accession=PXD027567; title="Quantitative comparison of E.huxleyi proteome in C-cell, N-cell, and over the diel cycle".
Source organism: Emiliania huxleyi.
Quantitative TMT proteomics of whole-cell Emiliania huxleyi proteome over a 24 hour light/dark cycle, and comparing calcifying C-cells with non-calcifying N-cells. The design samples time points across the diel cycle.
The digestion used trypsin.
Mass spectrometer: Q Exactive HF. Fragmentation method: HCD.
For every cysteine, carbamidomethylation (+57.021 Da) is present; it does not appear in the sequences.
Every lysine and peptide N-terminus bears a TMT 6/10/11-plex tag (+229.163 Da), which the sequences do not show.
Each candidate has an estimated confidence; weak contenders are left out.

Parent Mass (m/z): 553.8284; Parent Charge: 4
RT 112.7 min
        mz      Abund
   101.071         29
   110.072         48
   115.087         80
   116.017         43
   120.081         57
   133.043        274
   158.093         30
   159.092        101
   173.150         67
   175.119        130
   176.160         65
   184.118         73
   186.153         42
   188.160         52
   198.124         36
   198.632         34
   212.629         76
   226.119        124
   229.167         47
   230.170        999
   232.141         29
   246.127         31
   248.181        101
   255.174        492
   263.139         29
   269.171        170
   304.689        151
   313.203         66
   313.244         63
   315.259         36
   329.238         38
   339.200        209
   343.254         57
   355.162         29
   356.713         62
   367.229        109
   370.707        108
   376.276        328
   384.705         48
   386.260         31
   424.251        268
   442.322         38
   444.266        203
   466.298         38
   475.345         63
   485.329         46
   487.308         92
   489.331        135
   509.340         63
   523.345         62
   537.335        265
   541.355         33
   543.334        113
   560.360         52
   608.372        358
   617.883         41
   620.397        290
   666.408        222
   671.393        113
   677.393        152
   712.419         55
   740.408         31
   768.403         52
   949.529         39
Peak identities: 230.17 tag ion | 608.37 b4 | 376.28 y1 | 620.40 y3 | 133.04 Imm-C(cam) | 424.25 b2 | 537.34 b3 | 666.41 y7(2+) | 339.20 int LPQ | 269.17 b3(2+) | 304.69 b4(2+) | 489.33 y4(2+) | 367.23 b1 | 212.63 b2(2+) | 184.12 b1(2+) | 509.34 a3 | 523.35 y2 | 120.08 Imm-F | 712.42 int PQEK | 768.40 b5 | 110.07 Imm-H | 384.71 b5(2+) | 617.88 y6(2+) | 740.41 a5 | 101.07 Imm-Q | 355.16 int PQE
Peptide: HGLACLPQEKPFK, probability 99%
Modified residues: only the fixed ones | Molecular formula: C93[13C]12H169N22[15N]3O24S | Monoisotopic mass: 2211.2807 Da | Precursor error: +1.7 ppm | Share of listed intensity explained: 60% | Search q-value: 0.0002 | Measured neutral mass: 2211.284 Da | Order not fixed by the main ion series: Q8-E9